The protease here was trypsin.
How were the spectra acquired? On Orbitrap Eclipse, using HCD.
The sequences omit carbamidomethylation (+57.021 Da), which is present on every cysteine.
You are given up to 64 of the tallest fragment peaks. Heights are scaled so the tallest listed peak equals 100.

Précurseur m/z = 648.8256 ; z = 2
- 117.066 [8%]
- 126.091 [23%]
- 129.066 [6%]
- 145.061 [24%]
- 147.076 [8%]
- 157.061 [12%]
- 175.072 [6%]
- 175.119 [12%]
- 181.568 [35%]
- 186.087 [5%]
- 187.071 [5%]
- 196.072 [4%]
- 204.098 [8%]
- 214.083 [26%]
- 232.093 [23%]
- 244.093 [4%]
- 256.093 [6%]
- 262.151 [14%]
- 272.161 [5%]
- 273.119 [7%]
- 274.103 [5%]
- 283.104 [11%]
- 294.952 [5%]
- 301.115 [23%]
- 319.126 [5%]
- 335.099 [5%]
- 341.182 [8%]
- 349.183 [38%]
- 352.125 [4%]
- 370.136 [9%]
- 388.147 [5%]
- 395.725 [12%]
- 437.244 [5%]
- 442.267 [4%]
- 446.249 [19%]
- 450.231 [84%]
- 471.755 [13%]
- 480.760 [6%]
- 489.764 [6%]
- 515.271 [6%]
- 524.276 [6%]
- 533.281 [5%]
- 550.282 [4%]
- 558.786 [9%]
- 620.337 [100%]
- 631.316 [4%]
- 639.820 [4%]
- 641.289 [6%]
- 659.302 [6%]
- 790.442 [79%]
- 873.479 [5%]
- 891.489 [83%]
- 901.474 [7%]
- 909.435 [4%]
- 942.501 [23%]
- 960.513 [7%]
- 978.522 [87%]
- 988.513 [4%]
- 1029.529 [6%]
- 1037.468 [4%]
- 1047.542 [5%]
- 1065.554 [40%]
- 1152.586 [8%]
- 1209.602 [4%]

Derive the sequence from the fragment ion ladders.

For precursor m/z 648.8256 and charge 2+: neutral mass 1295.637 Da.

y series, read from the C-terminus, starting from water plus a proton (19.018):
y1 175.119: +156.101 = R
y2 262.151: +87.032 = S
y3 349.183: +87.032 = S
y4 450.231: +101.048 = T
y 620.337: +170.106 = a gap (could be A + V, or G + L/I, in either order)
y 790.442: +170.105 = a gap (could be A + V, or G + L/I, in either order)
y 891.489: +101.047 = T
y 978.522: +87.033 = S
y 1065.554: +87.032 = S
y 1152.586: +87.032 = S
y 1209.602: +57.016 = G
Interval from the last y ion to the full peptide (MH+): 87.04 = S

b-ion series, N-terminus onward, starting at 1.007 (a proton):
b2 145.061: +144.054 = a gap (could be G + S, in either order)
b3 232.093: +87.032 = S
b4 319.126: +87.033 = S

Putting the steps together: SGSSST[gap 170.105][gap 170.106]TSSR. This is not a full sequence.

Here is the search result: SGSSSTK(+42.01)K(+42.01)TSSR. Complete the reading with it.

- K(+42.01): calculated 170.106, observed 170.105
- K(+42.01): calculated 170.106, observed 170.106
Its calculated mass is 1295.632 Da, and the precursor gives 1295.637.

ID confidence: 90%
Interpreted peaks:
175.119: y1
262.151: y2
349.183: y3
450.231: y4
620.337: y5
790.442: y6
395.725: y6++
891.489: y7
446.249: y7++
978.522: y8
489.764: y8++
1065.554: y9
533.281: y9++
1152.586: y10
1209.602: y11
145.061: b2
232.093: b3
319.126: b4
873.479: y7-H2O
437.244: y7-H2O++
960.513: y8-H2O
480.760: y8-H2O++
1047.542: y9-H2O
524.276: y9-H2O++
214.083: b3-H2O
301.115: b4-H2O
388.147: b5-H2O
659.302: b7-H2O
117.066: a2
204.098: a3
639.820: prec-H2O++
147.076: int(SS-CO)
157.061: int(SS-H2O)
175.072: int(SS)
272.161: int(TK(+42.01))
442.267: int(TK(+42.01)K(+42.01))
126.091: Imm-K(ac)-NH3